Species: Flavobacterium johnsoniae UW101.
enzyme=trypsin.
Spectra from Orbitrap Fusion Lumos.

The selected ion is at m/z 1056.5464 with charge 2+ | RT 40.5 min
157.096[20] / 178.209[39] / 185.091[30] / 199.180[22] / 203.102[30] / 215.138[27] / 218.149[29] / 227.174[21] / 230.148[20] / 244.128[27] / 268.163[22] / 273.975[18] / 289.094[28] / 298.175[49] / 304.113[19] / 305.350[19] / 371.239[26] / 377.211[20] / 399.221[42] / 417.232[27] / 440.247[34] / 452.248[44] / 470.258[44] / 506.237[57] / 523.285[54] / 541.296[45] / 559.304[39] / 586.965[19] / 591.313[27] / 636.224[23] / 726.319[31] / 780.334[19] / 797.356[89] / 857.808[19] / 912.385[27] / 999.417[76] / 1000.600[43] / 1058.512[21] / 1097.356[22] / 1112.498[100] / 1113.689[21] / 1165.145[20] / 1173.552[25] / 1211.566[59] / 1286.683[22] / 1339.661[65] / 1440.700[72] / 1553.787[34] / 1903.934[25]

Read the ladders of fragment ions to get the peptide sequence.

For precursor m/z 1056.5464 and charge 2+: neutral mass 2111.078 Da.

y series read C-terminus first; origin at water plus a proton (19.018):
y2 218.149: +199.131 = a gap that fits A + K (order open)
y4 506.237: +288.088 = a gap that fits C(+57.02) + Q (order open)
y6 726.319: +220.082 = a gap that fits G + Y (order open)
y7 797.356: +71.037 = A
y8 912.385: +115.029 = D
y9 999.417: +87.032 = S
y10 1112.498: +113.081 = L/I
y11 1211.566: +99.068 = V
y12 1339.661: +128.095 = K
y13 1440.700: +101.039 = T
y14 1553.787: +113.087 = L/I
From the final y ion to the whole peptide (MH+): 558.30 = an open gap

The b ions, taken from the N-terminus, build up from a proton (1.007):
b2 203.102: +202.095 = a gap that fits A + M, or T + T (order open)
b4 417.232: +214.130 = a gap that fits L/I + T (order open)
b6 559.304: +142.072 = possibly A + A
b? 1000.600: +441.296 = an open gap
b? 1113.689: +113.089 = L/I

So far the sequence reads [gap 202.095][gap 214.130][gap 142.072]LTKVLSDA[gap 220.082][gap 288.088][gap 199.131], with masses in place of the unread parts. Each L may be isoleucine.

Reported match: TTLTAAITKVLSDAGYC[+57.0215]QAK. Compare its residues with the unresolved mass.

TT weighs 202.095, for the gap of 202.095.
LT weighs 214.132, for the gap of 214.130.
AA weighs 142.074, for the gap of 142.072.
GY weighs 220.085, for the gap of 220.082.
C[+57.0215]Q weighs 288.089, for the gap of 288.088.
AK weighs 199.132, for the gap of 199.131.
Whole peptide: calculated 2111.093 Da, measured 2111.078.

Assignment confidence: confident, 99%
Marked peaks: 185.091 [b2-H2O], 203.102 [b2], 215.138 [int(TL)], 218.149 [y2], 230.148 [int(TK)], 244.128 [int(TAA)], 289.094 [int(C[+57.0215]Q)], 298.175 [b3-H2O], 399.221 [b4-H2O], 417.232 [b4], 470.258 [b5-H2O], 506.237 [y4], 541.296 [b6-H2O], 559.304 [b6], 726.319 [y6], 780.334 [y7-NH3], 797.356 [y7], 912.385 [y8], 999.417 [y9], 1000.600 [b10], 1112.498 [y10], 1113.689 [b11], 1211.566 [y11], 1339.661 [y12], 1440.700 [y13], 1553.787 [y14]